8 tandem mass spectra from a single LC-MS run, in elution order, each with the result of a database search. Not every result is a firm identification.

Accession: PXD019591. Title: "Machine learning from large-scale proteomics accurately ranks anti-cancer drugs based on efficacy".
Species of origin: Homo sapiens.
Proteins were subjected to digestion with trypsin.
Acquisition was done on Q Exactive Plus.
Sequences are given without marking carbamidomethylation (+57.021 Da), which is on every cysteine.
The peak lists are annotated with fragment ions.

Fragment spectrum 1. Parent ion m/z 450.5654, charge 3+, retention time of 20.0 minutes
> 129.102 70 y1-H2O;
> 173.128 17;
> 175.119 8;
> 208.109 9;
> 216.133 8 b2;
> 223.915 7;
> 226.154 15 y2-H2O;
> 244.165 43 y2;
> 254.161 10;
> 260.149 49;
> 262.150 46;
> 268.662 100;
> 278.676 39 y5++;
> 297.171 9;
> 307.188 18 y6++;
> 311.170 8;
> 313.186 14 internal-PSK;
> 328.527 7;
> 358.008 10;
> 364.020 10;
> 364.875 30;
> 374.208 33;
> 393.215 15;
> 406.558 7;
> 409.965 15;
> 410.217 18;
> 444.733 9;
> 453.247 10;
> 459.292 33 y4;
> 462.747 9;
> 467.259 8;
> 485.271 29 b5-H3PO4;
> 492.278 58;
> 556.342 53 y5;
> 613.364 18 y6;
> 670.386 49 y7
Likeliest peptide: KSLSS[+79.9663]PGGPSKPK
Est. probability: 0.50
Lower-ranked matches: KSLS[+79.9663]SPGGPSKPK (0.40); KS[+79.9663]LSSPGGPSKPK (0.05)

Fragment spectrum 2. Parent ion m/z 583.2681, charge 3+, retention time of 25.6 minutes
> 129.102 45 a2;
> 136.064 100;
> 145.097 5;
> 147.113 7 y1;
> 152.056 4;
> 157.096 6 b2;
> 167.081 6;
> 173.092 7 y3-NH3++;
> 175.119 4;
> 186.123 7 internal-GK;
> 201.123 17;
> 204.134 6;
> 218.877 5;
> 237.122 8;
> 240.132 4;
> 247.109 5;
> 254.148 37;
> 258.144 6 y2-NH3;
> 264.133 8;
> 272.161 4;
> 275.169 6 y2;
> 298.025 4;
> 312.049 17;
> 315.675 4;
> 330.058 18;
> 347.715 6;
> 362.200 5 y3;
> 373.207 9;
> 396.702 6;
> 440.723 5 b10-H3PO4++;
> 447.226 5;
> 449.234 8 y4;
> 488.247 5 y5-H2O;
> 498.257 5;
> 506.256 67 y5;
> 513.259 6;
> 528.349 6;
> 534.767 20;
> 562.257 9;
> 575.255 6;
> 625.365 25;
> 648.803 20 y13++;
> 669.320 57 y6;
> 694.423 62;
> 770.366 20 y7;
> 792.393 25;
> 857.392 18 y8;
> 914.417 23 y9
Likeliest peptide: VGKS[+79.9663]PPSTGSTYGSSQK
Est. probability: 0.95
Lower-ranked matches: none found

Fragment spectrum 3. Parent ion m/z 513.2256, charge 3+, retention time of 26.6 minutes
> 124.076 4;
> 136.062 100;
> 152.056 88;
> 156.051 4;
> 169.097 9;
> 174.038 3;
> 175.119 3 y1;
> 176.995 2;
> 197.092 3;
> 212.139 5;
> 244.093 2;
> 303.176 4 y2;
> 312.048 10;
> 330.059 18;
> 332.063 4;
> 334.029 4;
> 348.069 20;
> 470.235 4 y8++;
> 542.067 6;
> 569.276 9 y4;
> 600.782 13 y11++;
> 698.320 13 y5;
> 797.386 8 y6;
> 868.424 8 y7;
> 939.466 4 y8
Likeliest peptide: AS[+79.9663]VSSSAAVEHEQR
Est. probability: 0.95
Lower-ranked matches: none found

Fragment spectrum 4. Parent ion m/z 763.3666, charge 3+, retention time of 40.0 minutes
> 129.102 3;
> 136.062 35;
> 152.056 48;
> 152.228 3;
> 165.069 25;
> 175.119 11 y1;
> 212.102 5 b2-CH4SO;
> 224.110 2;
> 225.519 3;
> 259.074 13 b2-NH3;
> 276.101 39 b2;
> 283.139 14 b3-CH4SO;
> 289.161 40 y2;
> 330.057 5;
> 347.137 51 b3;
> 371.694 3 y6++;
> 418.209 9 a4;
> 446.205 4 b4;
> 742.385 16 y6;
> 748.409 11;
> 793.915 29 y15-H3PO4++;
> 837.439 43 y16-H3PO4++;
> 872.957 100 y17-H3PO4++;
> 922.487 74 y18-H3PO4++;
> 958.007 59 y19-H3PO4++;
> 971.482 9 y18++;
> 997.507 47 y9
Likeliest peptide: M[+15.9949]QAVASPVRPAS[+79.9663]PSAPLQDNR
Est. probability: 0.85
Lower-ranked matches: none found

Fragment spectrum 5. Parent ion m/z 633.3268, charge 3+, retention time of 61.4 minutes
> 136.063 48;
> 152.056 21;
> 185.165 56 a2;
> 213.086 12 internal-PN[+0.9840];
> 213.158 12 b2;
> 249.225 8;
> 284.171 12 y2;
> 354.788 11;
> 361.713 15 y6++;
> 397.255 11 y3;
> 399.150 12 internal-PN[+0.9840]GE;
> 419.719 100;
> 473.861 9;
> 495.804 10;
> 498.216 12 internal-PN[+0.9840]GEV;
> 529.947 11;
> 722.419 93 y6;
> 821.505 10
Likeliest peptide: VLPN[+0.9840]GEVS[+79.9663]LSVPDLIHK
Est. probability: 0.55
Lower-ranked matches: none found

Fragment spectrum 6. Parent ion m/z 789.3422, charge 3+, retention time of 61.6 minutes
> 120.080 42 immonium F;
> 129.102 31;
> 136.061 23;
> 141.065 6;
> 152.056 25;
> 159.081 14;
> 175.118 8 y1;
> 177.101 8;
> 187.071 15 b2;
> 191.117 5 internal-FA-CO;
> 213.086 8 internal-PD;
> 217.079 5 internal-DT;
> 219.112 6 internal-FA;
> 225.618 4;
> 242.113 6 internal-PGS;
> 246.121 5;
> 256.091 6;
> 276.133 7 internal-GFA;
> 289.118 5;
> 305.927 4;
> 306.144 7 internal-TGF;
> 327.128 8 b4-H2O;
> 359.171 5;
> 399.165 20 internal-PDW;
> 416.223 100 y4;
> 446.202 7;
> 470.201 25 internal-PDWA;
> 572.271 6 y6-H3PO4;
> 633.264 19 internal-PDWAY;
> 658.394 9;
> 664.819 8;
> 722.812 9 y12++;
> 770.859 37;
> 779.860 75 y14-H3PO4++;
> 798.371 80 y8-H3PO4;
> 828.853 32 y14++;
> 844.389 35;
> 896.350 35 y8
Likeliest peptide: ADTGFAFPDWAYKPESS[+79.9663]PGSR
Est. probability: 0.70
Lower-ranked matches: ADTGFAFPDWAYKPES[+79.9663]SPGSR (0.15)

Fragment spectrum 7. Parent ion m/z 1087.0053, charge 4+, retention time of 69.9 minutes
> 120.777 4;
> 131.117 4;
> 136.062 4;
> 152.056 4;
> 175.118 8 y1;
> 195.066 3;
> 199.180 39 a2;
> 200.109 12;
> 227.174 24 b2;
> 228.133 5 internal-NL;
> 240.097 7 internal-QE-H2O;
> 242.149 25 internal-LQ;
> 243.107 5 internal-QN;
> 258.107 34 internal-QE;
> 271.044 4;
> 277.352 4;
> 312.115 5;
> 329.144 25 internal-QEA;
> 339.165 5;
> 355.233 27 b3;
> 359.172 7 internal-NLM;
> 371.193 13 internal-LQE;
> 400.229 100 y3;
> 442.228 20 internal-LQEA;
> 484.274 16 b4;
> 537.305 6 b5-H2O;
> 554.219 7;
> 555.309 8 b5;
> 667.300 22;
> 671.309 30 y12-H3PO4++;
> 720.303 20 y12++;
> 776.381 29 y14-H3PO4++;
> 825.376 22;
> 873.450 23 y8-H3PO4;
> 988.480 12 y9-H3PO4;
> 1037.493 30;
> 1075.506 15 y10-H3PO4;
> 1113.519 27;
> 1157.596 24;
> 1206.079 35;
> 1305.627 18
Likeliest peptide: ILQEAQNLMALTNVDT[+79.9663]PLKGGLNT[+79.9663]PLHESDFS[+79.9663]GVTPQR
Est. probability: 0.25
Lower-ranked matches: ILQEAQNLMALTNVDT[+79.9663]PLKGGLNT[+79.9663]PLHESDFSGVT[+79.9663]PQR (0.20); ILQEAQNLMALT[+79.9663]NVDT[+79.9663]PLKGGLNTPLHESDFS[+79.9663]GVTPQR (0.15); ILQEAQNLMALT[+79.9663]NVDT[+79.9663]PLKGGLNTPLHESDFSGVT[+79.9663]PQR (0.15)

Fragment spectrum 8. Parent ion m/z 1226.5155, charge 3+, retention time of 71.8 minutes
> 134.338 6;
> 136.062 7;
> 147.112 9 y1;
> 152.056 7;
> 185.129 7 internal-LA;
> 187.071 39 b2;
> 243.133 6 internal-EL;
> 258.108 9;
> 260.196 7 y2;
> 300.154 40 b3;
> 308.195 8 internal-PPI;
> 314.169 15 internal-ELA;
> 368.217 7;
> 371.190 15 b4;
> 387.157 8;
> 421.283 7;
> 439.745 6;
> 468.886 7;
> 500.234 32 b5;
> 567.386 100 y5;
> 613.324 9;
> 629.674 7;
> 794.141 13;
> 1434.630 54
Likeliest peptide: GELAELPN[+0.9840]GLGET[+79.9663]RGS[+79.9663]EDETDDDGEDFTPPILK
Est. probability: 0.45
Lower-ranked matches: GELAELPNGLGETRGS[+79.9663]EDETDDDGEDFT[+79.9663]PPILK with an M+1 precursor (0.20); GELAELPNGLGETRGSEDET[+79.9663]DDDGEDFT[+79.9663]PPILK with an M+1 precursor (0.10); GELAELPNGLGET[+79.9663]RGSEDETDDDGEDFT[+79.9663]PPILK with an M+1 precursor (0.10)